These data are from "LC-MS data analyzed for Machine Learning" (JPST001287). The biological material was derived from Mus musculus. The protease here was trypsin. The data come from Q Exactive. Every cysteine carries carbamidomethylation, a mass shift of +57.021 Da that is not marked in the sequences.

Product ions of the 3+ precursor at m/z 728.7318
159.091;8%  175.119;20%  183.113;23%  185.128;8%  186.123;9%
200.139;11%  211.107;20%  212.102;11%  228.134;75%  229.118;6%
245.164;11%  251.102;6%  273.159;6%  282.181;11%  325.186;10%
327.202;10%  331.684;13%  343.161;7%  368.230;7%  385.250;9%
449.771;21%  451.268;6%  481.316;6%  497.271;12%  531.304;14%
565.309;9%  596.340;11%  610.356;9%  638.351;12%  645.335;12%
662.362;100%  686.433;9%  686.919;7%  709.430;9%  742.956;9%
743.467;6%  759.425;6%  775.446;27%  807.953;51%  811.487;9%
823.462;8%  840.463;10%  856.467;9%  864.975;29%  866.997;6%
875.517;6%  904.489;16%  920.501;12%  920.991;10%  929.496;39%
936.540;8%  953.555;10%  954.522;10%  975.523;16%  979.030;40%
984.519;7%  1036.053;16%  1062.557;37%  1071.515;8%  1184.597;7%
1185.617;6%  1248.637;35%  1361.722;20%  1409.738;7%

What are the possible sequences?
{"LNVENPK[Dimethyl]LWSAEIPNLYR": 0.90}

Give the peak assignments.
- y(1), 175.119
- y(3), 451.268
- y(4), 565.309
- y(5), 662.362
- y(5)^2, 331.684
- y(6), 775.446
- y(7), 904.489
- y(8), 975.523
- y(9), 1062.557
- y(10), 1248.637
- y(11), 1361.722
- y(12)^2, 759.425
- y(13)^2, 807.953
- y(14)^2, 864.975
- y(15)^2, 929.496
- y(16)^2, 979.030
- y(17)^2, 1036.053
- b(2), 228.134
- b(3), 327.202
- b(7), 823.462
- b(12), 1409.738
- y(5)-NH3, 645.335
- y(14)-NH3^2, 856.467
- b(2)-NH3, 211.107
- a(2), 200.139
- int NP, 212.102
- int VE, 229.118
- int IPN, 325.186
- int NVE, 343.161
- int NPK[Dimethyl], 368.230
- int NPK[Dimethyl]L, 481.316
- int ENPK[Dimethyl], 497.271
- Imm-W, 159.091

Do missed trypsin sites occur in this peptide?
No, none.

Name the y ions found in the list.
y1, y3, y4, y5, y6, y7, y8, y9, y10, y11, y12, y13, y14, y15, y16 and y17.